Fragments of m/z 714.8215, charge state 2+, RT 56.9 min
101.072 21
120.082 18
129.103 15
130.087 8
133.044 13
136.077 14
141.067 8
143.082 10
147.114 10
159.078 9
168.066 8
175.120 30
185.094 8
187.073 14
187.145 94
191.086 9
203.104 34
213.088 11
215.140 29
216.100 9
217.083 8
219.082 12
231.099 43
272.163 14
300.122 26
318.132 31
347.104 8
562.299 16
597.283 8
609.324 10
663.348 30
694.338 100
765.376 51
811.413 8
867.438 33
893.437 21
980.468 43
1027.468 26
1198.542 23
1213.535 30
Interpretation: TESMSQAPYC(+57.02)VR
Conf.: near certain
PTMs: carbamidomethylation on C10; Chemical formula: C58H93N17O21S2; Theoretical neutral mass: 1427.6173 Da; Matched intensity: 56%; Source protein: 3-ketoacyl-CoA thiolase, mitochondrial (ACAA2, P42765); Residues: 119-130; Protein's organism: Homo sapiens; Stretches of unproven order: T1-E2, Y9-V11
What each peak is:
  175.120 y1
  597.283 y4
  694.338 y5
  765.376 y6
  893.437 y7
  980.468 y8
  1198.542 y10
  231.099 b2
  318.132 b3
  213.088 b2-H2O
  300.122 b3-H2O
  203.104 a2
  191.086 int. SM-CO
  216.100 int. SQ
  217.083 int. ES
  219.082 int. SM
  101.072 Imm-Q
  133.044 Imm-C(cam)
  136.077 Imm-Y

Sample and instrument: In terms of species, the sample is from Homo sapiens. Recorded for this sample: method: Q Exactive, LC-MS/MS. How were the ions fragmented? By HCD.